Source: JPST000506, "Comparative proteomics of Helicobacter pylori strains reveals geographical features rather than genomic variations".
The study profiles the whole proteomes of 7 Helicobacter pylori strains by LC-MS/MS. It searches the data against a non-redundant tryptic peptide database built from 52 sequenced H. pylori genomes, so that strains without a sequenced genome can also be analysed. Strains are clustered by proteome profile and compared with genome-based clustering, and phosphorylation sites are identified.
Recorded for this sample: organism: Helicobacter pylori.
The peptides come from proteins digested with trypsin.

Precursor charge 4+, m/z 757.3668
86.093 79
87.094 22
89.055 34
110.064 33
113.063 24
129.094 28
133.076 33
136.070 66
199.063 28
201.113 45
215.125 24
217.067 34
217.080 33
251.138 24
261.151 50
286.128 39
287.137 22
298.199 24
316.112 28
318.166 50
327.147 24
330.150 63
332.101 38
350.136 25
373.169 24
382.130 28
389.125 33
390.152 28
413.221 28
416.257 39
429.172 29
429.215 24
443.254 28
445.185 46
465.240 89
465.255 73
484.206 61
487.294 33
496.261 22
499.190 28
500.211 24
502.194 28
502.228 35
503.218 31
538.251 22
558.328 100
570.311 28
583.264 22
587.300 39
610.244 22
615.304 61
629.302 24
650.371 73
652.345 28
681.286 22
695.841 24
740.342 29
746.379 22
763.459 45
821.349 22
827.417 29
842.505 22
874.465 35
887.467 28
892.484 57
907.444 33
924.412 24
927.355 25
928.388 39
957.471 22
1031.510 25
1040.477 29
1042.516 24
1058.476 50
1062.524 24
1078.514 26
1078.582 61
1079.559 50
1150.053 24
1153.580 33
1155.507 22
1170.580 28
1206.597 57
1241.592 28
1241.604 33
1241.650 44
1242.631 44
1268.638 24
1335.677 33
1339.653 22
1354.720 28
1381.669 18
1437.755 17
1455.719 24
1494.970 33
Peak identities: y3 261.15, y5 465.24, y6 650.37, y7 763.46, y8 892.48, y11 1241.60, y12 1354.72, y13 1455.72, y20 2+ 1150.05, y21 2+ 1206.60, b6 615.30, y8-H2O 874.47, y13-H2O 1437.76, b5-H2O 484.21, b13-H2O 2+ 695.84, internal YGE 350.14, internal TDLI 443.25
Proposed sequence: LGDTDLIAEVEHDYTIYGEELK[Carbamidomethyl]FGGGK (35%)
Neutral mass: 3025.438 Da